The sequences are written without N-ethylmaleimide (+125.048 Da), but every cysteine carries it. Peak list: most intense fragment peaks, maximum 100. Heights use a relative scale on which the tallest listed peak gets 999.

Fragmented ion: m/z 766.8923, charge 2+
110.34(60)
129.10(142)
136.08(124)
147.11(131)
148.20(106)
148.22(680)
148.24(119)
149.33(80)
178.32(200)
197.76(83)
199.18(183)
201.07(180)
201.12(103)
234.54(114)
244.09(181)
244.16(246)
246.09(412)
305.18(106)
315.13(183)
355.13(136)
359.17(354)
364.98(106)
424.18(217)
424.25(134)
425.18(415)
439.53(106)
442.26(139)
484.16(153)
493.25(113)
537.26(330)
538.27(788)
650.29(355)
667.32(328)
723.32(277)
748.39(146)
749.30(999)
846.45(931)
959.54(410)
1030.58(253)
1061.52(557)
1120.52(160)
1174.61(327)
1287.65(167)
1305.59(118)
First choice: MNLLNQYDVPTPK [99%]
Elemental formula: C68H109N17O21S | Error: -0.3 ppm | Explained intensity: 22% | Cleavages seen: 6 of 12 | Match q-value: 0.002 | Neutral mass: 1531.770 Da | Termini: one end was not made by the enzyme | Residues whose order the peaks leave open: M1-N2, N5-V9, P10-T11
Marked peaks:
y9 1061.52
b2 246.09
b3 359.17
y10 1174.61
y2 244.16
y1-18 129.10
y4 442.26
y4-18 424.25
y1 147.11
imm. Y 136.08

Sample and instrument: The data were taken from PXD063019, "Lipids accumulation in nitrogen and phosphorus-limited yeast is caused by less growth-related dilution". Species listed for the study: Yarrowia lipolytica and Rhodotorula toruloides. Conditions of this sample: strain: IFO0880; material: cells; method: label-free data-dependent acquisition, Orbitrap Fusion Lumos. enzyme=trypsin. Peptides were fragmented with HCD.